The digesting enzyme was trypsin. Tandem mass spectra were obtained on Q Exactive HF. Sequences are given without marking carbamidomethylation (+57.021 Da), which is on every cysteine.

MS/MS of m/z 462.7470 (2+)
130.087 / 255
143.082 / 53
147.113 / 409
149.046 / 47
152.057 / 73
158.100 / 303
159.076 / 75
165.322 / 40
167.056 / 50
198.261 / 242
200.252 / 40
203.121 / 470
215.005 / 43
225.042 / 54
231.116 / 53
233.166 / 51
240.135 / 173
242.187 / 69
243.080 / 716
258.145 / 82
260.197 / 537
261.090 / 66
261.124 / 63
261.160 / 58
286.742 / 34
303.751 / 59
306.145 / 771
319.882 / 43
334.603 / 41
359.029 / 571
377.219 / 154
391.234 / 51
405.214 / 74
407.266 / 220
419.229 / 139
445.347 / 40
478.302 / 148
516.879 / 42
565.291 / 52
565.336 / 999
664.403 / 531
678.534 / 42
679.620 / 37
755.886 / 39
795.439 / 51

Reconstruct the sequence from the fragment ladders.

The precursor m/z of 462.7470 at charge 2+ translates to a neutral mass of 923.479 Da.

Take water plus a proton (19.018) as the start and read the y series from the C-terminus:
y1 147.113: +128.095 = K
y2 260.197: +113.084 = L/I
y3 407.266: +147.069 = F
y4 478.302: +71.036 = A
y5 565.336: +87.034 = S
y6 664.403: +99.067 = V
y7 795.439: +131.036 = M
Delta mass, final y ion to intact peptide (MH+): 129.05 = perhaps E

These steps get as far as {129.05}MVSAFLK, leaving the gaps open. Read L as L or I.

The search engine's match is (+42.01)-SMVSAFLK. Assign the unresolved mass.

The gap of 129.05 is (+42.01)-S, calculated 129.043.
Total: 923.479 Da calculated, 923.479 Da from the precursor.

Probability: 99%
Fragment assignments:
- y1-NH3, 130.087
- y1, 147.113
- internal SA, 159.076
- internal MV-CO, 203.121
- internal MV, 231.116
- internal FL-CO, 233.166
- internal VSA-H2O, 240.135
- y2-H2O, 242.187
- b2-H2O, 243.080
- internal VSA, 258.145
- y2, 260.197
- b2, 261.090
- internal FL, 261.160
- internal SAF, 306.145
- internal VSAF, 405.214
- y3, 407.266
- internal SAFL, 419.229
- y4, 478.302
- y5, 565.336
- y6, 664.403
- y7, 795.439